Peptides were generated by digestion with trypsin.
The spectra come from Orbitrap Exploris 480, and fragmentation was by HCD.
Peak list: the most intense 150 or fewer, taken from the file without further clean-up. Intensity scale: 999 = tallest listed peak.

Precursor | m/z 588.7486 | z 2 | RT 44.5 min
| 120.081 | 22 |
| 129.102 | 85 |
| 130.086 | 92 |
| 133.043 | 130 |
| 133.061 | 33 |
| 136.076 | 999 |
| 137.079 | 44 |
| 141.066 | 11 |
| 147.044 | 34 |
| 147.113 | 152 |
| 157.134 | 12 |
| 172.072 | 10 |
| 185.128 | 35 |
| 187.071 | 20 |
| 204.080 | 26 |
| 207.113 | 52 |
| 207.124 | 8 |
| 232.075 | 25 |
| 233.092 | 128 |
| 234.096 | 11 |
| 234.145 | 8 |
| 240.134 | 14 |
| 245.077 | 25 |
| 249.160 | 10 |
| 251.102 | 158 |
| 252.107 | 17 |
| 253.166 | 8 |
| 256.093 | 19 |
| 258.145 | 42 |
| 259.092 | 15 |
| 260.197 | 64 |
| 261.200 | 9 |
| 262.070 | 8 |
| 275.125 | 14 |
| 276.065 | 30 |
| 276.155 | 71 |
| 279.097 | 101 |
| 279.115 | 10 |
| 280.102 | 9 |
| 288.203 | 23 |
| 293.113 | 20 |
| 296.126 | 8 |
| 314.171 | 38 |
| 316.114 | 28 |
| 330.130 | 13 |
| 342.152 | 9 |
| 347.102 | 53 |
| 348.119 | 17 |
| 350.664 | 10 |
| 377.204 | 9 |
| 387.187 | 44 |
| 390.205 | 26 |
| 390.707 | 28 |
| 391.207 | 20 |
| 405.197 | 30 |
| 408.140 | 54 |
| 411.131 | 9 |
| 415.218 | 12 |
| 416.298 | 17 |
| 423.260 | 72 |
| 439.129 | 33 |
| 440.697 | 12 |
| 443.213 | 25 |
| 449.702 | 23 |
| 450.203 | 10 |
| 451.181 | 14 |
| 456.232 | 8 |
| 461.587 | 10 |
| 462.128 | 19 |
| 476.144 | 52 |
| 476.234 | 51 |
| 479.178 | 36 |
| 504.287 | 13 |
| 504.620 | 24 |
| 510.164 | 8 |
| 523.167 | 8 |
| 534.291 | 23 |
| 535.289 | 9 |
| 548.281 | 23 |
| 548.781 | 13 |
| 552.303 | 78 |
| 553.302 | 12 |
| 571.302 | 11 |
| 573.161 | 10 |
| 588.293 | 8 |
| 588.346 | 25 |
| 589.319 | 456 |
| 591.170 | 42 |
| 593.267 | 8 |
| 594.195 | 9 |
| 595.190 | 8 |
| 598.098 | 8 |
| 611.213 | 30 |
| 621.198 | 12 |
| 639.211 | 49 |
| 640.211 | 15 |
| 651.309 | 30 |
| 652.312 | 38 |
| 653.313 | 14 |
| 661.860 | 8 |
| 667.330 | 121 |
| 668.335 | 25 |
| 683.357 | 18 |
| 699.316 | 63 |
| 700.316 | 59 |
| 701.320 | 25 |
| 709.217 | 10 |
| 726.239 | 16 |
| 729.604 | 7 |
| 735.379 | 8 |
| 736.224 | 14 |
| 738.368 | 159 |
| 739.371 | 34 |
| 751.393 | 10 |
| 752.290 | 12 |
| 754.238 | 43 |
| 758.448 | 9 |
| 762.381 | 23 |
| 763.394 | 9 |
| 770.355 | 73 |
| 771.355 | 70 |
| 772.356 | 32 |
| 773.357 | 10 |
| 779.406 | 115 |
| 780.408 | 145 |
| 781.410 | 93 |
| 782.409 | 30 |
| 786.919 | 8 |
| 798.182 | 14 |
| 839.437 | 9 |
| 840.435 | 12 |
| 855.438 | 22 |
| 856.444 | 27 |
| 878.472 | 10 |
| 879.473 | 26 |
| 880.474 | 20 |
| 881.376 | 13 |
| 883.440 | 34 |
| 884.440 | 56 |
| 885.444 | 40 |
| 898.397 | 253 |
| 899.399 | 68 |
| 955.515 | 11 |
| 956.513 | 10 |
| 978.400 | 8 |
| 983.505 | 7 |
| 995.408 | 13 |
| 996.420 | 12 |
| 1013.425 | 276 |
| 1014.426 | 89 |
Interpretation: YDC(+57.02)ADEYIK, probability 0.99
Chemical formula: C51H73N11O19S
Mass error: +1.8 ppm
Intensity explained: 55%
Neutral mass: 1175.483 Da
Order not shown by the fragments: none
Explained peaks:
129.102 y1-H2O
130.086 y1-NH3
133.043 immonium C(cam)
136.076 immonium Y
137.079 immonium Y+i
147.113 y1
187.071 int AD
204.080 int C(+57.02)A-CO
232.075 int C(+57.02)A
245.077 int DE
251.102 a2
252.107 a2+i
260.197 y2
261.200 y2+i
276.065 int DC(+57.02)
279.097 b2
280.102 b2+i
293.113 int EY
316.114 int ADE
347.102 int DC(+57.02)A
408.140 int DEY
411.131 a3
423.260 y3
439.129 b3
440.697 y7-H2O²⁺
449.702 y7²⁺
450.203 y7²⁺+i
462.128 int DC(+57.02)AD
476.144 int C(+57.02)ADE
479.178 int ADEY
510.164 b4
534.291 y4-H2O
552.303 y4
553.302 y4+i
667.330 y5
668.335 y5+i
726.239 a6
736.224 b6-H2O
738.368 y6
739.371 y6+i
754.238 b6
881.376 y7-NH3
898.397 y7
899.399 y7+i
995.408 y8-H2O
996.420 y8-H2O+i
1013.425 y8
1014.426 y8+i